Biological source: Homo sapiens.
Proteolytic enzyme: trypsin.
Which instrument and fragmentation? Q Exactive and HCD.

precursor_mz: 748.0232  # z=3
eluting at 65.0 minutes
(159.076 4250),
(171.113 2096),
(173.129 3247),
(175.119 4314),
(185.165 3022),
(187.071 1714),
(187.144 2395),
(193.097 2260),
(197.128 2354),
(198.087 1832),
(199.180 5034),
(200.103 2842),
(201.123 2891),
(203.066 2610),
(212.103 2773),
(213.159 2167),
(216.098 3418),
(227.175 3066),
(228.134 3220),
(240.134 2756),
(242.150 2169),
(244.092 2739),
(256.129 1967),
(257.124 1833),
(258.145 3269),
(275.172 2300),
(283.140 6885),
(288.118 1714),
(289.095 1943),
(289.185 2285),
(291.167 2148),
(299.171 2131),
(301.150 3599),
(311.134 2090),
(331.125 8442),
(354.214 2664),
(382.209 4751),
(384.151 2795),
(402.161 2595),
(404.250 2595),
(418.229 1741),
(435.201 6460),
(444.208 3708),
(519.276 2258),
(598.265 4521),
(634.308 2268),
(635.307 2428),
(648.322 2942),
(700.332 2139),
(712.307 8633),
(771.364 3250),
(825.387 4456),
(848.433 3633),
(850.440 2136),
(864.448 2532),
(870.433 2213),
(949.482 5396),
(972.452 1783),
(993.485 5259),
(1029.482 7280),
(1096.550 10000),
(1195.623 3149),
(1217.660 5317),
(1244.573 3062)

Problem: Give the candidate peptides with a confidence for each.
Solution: SDQLQQAVQSQGFINYC(cam)QK, probability 99%

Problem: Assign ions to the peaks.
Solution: 712.307 [y5]; 331.125 [b3]; 1029.482 [y8]; 435.201 [y3]; 598.265 [y4]; 825.387 [y6]; 444.208 [b4]; 258.145 [y2-NH3]; 771.364 [b7]; 1244.573 [y10]; 203.066 [b2]; 275.172 [y2]; 870.433 [b8]; 700.332 [b6]; 299.171 [int(QAV)]; 972.452 [y7]